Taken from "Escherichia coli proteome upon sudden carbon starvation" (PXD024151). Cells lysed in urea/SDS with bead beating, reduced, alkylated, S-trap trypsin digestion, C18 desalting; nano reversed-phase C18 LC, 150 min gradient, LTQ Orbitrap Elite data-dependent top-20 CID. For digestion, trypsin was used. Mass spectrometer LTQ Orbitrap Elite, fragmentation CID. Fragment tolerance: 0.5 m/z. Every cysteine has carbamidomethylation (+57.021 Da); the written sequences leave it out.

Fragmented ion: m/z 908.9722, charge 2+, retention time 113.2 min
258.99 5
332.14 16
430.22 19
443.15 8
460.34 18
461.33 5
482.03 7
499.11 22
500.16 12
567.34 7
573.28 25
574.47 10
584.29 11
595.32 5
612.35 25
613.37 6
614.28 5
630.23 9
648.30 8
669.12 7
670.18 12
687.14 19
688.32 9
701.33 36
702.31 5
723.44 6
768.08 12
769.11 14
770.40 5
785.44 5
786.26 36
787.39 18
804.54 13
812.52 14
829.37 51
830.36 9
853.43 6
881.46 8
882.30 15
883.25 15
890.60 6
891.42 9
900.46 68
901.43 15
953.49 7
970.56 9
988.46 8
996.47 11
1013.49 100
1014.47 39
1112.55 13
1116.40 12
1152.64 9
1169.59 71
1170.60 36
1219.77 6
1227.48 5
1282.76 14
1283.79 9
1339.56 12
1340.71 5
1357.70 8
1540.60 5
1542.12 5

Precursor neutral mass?
The calculation (m/z − 1.00728) × 2 returns 1815.930 Da.

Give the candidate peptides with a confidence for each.
EM(ox)NGSLGVLAQQLQNAK (confidence 99%)

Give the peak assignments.
1013.49 = y9 | 1169.59 = y11 | 900.46 = y8 | 829.37 = y7 | 1014.47 = y9 isotope | 701.33 = y6 | 1170.60 = y11 isotope | 786.26 = b8-H2O | 573.28 = y5 | 687.14 = b7-H2O | 430.22 = b4-H2O | 787.39 = b8-H2O isotope | 460.34 = y4 | 332.14 = y3 | 901.43 = y8 isotope | 1282.76 = y12 | 1112.55 = y10 | 1339.56 = b13-H2O | 1116.40 = b11 | 996.47 = y9-NH3 | 574.47 = y5 isotope | 630.23 = b6-H2O | 688.32 = b7-H2O isotope | 1283.79 = y12 isotope | 830.36 = y7 isotope | 1152.64 = y11-NH3 | 988.46 = b10 | 443.15 = y4-NH3 | 1357.70 = b13 | 648.30 = b6 | 461.33 = y4 isotope | 702.31 = y6 isotope | 1227.48 = b12-NH3 | 258.99 = b2-H2O

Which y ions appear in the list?
y3, y4, y5, y6, y7, y8, y9, y10, y11 and y12.

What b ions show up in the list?
b6, b10, b11 and b13.

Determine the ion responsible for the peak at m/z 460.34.
The peak at m/z 460.34 is the ion y4, which here means the last 4 residues (QNAK), charge 1+.

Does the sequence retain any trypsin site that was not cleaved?
There are none.